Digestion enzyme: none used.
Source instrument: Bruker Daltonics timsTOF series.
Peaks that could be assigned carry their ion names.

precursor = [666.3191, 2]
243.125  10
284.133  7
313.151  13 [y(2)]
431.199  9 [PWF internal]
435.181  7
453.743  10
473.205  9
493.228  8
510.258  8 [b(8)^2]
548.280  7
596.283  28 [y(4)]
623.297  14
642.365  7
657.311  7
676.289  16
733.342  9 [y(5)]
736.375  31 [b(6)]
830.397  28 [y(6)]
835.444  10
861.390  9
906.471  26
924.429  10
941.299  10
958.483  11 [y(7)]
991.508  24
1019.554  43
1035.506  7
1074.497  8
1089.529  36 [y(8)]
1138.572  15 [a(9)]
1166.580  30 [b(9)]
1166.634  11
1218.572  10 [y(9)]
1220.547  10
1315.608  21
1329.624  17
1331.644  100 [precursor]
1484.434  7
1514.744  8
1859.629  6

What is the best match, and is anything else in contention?
IEMKPHPWFF (0.90)

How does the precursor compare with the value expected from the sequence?
Calculated m/z: 666.3339; error: -22.2 ppm.